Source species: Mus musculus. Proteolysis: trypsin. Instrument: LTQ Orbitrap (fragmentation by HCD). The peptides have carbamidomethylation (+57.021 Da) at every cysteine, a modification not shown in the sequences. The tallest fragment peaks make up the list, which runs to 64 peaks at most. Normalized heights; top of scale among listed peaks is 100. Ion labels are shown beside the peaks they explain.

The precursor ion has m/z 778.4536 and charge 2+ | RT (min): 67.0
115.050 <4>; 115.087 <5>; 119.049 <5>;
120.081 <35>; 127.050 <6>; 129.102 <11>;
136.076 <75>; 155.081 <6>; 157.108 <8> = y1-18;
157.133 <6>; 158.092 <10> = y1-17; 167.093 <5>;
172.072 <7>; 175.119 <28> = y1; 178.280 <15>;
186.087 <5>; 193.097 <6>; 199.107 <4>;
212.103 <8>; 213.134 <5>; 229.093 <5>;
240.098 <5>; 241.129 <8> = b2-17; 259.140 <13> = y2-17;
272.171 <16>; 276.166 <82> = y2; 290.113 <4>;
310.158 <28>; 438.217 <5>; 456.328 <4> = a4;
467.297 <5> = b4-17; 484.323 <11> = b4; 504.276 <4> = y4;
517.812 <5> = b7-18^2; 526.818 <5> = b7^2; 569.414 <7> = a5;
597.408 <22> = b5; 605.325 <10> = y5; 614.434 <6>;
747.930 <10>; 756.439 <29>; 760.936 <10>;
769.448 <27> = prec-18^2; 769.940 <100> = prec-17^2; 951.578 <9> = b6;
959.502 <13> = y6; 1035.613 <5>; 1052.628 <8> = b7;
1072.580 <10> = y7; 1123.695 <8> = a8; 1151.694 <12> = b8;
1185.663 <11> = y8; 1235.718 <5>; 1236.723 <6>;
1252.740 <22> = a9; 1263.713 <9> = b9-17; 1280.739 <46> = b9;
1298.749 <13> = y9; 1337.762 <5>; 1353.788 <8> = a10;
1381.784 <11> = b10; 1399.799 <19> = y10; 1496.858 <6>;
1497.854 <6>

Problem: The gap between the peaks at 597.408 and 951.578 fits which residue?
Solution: The gap comes to 354.170. The residue that fits is lysine (K) with biotinylation, residue mass 354.173.

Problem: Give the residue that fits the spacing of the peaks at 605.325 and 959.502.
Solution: A gap of 354.177 fits lysine (K) with biotinylation, residue mass 354.173.

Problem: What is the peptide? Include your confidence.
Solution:
  RTLLIK(+226.08)TVETR - 0.90

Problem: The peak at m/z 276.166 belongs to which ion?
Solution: At m/z 276.166 the ion is y2, which denotes the last 2 residues (TR), charge 1+.

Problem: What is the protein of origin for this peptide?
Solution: Vimentin (Vim, P20152), residues 440 to 450.